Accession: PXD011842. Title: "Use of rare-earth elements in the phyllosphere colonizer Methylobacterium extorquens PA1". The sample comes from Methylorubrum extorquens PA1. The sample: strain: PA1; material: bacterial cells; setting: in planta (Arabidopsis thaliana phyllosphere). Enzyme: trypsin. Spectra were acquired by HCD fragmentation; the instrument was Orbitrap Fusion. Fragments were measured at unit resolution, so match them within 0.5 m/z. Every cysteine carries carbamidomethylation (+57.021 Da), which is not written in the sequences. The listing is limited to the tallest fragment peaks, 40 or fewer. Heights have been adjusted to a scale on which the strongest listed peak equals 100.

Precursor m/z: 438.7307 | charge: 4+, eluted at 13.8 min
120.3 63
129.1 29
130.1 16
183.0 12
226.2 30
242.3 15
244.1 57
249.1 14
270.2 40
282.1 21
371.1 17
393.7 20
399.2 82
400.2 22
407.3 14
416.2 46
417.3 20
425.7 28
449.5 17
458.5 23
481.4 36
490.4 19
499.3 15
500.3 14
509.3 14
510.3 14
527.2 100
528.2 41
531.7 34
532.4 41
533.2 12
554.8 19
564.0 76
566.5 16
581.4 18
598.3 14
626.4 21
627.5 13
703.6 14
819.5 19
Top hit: RLEQVFEM(+15.99)HGHKPK
Estimated confidence: 0.99
Elemental formula: C77H122N24O21S
Theoretical neutral mass: 1750.8937 Da
Matched intensity: 60%
Bonds covered: 9 of 13
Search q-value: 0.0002
Species: Methylorubrum extorquens
Residues whose order the peaks leave open: R1-L2, M8-H9, H11-K12, P13-K14
Peaks accounted for:
527.2: b4
399.2: b3
564.0: y9^2
120.3: immonium F
244.1: y2
528.2: b4 iso1
270.2: b2
226.2: y2-18
129.1: a1
425.7: y7^2
400.2: b3 iso1
626.4: b5
490.4: y8^2
554.8: y9-18^2
371.1: a3
566.5: y5
598.3: a5
509.3: y4